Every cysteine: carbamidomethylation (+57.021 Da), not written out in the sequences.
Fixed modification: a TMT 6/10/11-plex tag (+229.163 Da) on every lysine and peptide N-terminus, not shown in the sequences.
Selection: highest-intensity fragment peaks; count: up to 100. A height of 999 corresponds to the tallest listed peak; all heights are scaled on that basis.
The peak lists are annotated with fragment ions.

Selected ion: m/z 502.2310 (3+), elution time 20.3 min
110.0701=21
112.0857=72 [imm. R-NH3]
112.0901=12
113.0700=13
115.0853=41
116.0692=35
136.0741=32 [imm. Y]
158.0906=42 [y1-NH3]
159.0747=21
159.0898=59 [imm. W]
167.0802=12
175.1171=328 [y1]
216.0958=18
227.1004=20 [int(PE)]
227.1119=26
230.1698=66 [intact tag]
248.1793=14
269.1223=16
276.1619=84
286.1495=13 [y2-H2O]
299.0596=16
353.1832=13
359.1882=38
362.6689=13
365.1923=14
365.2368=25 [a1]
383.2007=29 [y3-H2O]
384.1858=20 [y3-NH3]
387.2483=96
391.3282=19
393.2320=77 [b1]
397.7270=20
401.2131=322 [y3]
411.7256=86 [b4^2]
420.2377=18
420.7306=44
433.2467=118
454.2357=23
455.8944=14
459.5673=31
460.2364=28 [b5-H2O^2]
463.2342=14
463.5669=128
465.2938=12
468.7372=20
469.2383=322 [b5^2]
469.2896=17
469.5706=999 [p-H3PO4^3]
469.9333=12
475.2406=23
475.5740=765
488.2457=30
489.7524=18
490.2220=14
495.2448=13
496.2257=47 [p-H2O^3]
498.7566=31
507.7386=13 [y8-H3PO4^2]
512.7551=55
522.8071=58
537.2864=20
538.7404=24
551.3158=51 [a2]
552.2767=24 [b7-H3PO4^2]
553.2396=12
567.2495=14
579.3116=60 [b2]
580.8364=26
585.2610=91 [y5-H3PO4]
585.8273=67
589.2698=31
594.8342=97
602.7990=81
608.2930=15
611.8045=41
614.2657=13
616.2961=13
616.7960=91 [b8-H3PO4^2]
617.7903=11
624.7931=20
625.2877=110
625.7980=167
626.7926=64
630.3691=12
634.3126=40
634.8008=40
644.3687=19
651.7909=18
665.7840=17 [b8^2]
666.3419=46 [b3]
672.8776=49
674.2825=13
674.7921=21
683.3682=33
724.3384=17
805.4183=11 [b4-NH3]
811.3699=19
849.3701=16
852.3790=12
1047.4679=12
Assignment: YWSRDS[Phospho]PER, very strong
Modifications: phosphorylation on S6; Calculated mass: 1503.6710 Da; Matched intensity: 49%; From protein: RNA-binding protein 5 (rbm5, A0A8M1NE58); Residues whose order the peaks leave open: P7-E8

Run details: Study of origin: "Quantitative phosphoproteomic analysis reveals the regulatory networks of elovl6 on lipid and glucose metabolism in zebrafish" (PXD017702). The specimen is from Danio rerio. Sample conditions: material: liver; extract: IMAC phosphopeptide enrichment; tmt mix: wild type and elovl6 knockout livers. enzyme=trypsin. Mass spectrometer Q Exactive Plus, fragmentation HCD.